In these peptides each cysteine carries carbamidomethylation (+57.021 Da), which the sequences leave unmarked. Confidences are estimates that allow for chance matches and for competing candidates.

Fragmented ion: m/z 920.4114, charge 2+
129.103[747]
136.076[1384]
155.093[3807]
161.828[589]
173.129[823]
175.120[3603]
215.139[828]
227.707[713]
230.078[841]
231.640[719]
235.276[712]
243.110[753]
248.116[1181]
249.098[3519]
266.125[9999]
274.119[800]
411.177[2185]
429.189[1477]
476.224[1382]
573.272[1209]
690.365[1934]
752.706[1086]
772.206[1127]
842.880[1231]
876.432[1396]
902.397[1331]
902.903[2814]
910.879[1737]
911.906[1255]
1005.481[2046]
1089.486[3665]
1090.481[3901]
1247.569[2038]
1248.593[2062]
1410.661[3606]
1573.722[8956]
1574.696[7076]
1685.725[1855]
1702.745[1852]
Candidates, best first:
  HQYYDQEWTLWDR (prob. 99%)
Modifications: none; Molecular formula: C85H110N22O25; Calculated mass: 1838.8012 Da; Error: +3.8 ppm; Cleavages seen: 8 of 12; Protein: Ubiquitin-like modifier-activating enzyme 1 Y (Uba1y, P31254); Neutral mass: 1838.808 Da; Order not fixed by the main ion series: Y4-Q6, T9-L10, W11-D12
Annotation:
ion	m/z
y1	175.120
y3	476.224
y5	690.365
y6	876.432
y7	1005.481
y11	1574.696
y12	1702.745
b2	266.125
b3	429.189
y12-NH3	1685.725
y12-H2O++	842.880
b2-H2O	248.116
b2-NH3	249.098
b3-H2O	411.177
prec-NH3++	911.906
int(TL)	215.139
imm Y	136.076

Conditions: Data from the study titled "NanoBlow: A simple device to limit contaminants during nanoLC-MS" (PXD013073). The sample under study is from Mus musculus. Experimental condition: material: brain tryptic digest; dose: 100 ng peptide injected. Proteolysis: trypsin. MS2 spectra: HCD, acquired on Q Exactive.